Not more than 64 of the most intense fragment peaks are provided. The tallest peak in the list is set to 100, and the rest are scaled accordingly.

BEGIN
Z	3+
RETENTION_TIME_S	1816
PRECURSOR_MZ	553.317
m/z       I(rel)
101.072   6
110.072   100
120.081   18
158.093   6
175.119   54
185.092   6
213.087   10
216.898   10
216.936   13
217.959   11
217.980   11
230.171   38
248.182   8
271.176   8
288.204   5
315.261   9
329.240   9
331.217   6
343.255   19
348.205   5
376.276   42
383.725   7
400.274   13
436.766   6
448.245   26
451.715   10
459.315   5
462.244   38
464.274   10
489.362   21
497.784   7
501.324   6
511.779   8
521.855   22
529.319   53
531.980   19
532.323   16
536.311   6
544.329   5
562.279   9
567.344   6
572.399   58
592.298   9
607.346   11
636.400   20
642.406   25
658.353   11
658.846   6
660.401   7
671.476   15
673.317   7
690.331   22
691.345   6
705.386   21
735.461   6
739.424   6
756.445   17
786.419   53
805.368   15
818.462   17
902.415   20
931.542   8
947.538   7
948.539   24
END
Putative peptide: (tmt)-LPSGSDHVM(ox)LK(tmt)
Estimated probability: 0.99
Other contenders: none in contention
Elemental formula: C67[13C]8H126N16[15N]2O21S; Calculated monoisotopic mass: 1656.9275 Da; Share of listed intensity explained: 42%; Cleavages seen: 6 of 10; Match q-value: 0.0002; Protein match: Neural cell adhesion molecule 1 (Ncam1, P13596); Position in protein: 662-672; Observed mass: 1656.929 Da; Order not shown by the fragments: P2-D6
Ions assigned:
376.276  y1
489.362  y2
636.400  y3
735.461  y4
436.766  y5²⁺
658.353  y10²⁺
343.255  b1
786.419  b6
462.244  b7²⁺
511.779  b8²⁺
572.399  y3-CH4SO
315.261  a1
531.980  p-CH4SO³⁺
110.072  imm. H
230.171  whole tag

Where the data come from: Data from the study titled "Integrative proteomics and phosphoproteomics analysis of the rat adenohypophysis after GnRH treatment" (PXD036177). The sample was taken from Rattus norvegicus. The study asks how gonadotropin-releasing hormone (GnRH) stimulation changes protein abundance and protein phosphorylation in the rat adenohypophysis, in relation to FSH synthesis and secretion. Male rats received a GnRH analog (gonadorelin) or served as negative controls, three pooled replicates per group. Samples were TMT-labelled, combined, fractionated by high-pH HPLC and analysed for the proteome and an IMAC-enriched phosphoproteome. Recorded for this sample: material: adenohypophysis; multiplexed conditions: negative control and GnRH (gonadorelin) treated. The digestion used trypsin. Which instrument and fragmentation? Q Exactive HF and HCD.